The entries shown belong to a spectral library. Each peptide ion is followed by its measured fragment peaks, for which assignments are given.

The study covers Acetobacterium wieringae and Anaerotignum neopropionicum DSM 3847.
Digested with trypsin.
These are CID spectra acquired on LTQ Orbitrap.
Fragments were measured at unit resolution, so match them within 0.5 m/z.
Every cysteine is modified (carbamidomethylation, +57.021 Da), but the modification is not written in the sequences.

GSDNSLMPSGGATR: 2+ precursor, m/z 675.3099
443.21 13
444.15 14
461.24 29
521.19 22
538.10 12
539.29 59
548.47 16
555.46 13
556.36 62 b6-H2O
557.34 49
573.60 17
574.42 38 b6
594.17 22
600.14 11
612.17 11
627.28 13
634.17 12
642.34 18
643.80 11
645.45 999 y7
646.39 12 y7 M+1
652.21 85
653.24 12
657.30 56
658.09 26
661.55 13
662.60 18
665.71 46
666.59 83 parent-H2O++
687.26 124 b7-H2O
688.37 152 b7-NH3
705.27 119 b7
776.39 338 y8
889.48 84 y9 or b9
894.10 11
895.16 55
929.23 10
945.66 10
976.55 29 y10
1175.44 10
Confidence in the match: very strong

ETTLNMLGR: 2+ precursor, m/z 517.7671
174.95 77
185.27 85
201.03 142
213.04 54 b2-H2O
225.14 59
232.17 639 y2
313.06 55
314.00 69
345.26 489 y3
369.56 58
385.36 243
402.91 74 y7++
405.27 62
411.08 100
414.89 67
426.90 160
433.11 329
436.43 74
443.06 99
446.35 82
461.20 60
466.40 91
475.98 223
476.69 305
482.35 109
488.23 86
490.53 249
491.48 60
496.04 92
499.96 626
503.22 60
508.14 122
508.81 999 parent-H2O++
509.68 92
532.49 60
541.32 169 b5-H2O
574.32 219
589.64 68
590.38 451 y5
647.55 84
648.51 147
649.55 179
650.46 75
669.73 168
670.52 52
672.33 389 b6-H2O
684.40 83
688.69 62
692.99 66
703.38 76 y6
731.74 55
739.94 67
741.35 65
745.60 79
746.41 79
768.43 110
785.21 322
804.63 103 y7
805.63 70
821.51 461
822.32 250
823.25 54
872.12 56
930.85 53
Confidence in the match: very strong

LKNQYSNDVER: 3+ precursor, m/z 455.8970
175.25 97 y1
247.23 103
283.89 82
295.24 124
301.64 114
304.14 363 y2
312.16 76
313.93 111
324.28 113 b5++
330.49 144
343.76 151
345.47 87
351.41 275
353.69 578
356.76 89
358.71 166
385.52 81
393.79 216
403.37 392 y3
407.30 141
411.74 111
415.74 350
416.39 168
419.11 230
427.12 146
433.94 77
437.93 140
439.47 114
440.97 97
444.55 999
446.30 356
447.08 86
447.81 168
466.29 78 b4-H2O
481.42 129
496.58 299
497.69 239
499.09 95
500.88 94
504.83 102
510.85 172
517.10 225
518.14 599 y4
520.37 77
521.36 87
526.48 290
527.22 77
552.95 434
554.45 80
556.12 137
561.85 577
562.75 506
571.56 85
581.45 74
583.12 133
606.39 194
626.07 353
627.16 376 y10++
632.40 441 y5
668.26 76
702.56 85
719.65 291
731.68 84
994.40 108
Confidence in the match: very strong

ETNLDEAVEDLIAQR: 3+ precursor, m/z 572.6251
175.03 56 y1
244.23 80 y4++
303.26 307 y2
314.40 68
327.38 65
342.07 81
374.22 999 y3
422.70 53 y7++
436.64 90 b8++
440.14 546
441.15 79
444.38 73
464.04 54
470.41 75
487.33 828 y4
501.19 62 b9++
506.58 53
516.09 64
526.31 66
527.28 68
528.51 100
529.73 69
532.34 73
535.80 122
544.02 241
545.42 80
553.90 95
554.69 430
560.86 286
589.05 64
615.13 164 b11++
615.83 101
622.89 80
629.65 233 y11++
630.53 216
643.66 94
653.83 150
671.65 506 b12++
676.81 63
683.54 54
684.38 124 b6-H2O
702.38 52 b6
707.37 273 b13++
715.62 179 y6
743.41 113 y13++
755.33 57 b7-H2O
770.45 117
772.36 126
773.35 82
792.73 58
844.48 177 y7
845.32 83 y7 M+1
854.07 145
885.13 161
956.43 97
969.12 51
983.37 60 b9-H2O
998.51 51
1098.08 66
1115.47 70
1116.08 85
1211.03 82
1229.57 238 b11
1314.69 61
Confidence in the match: strong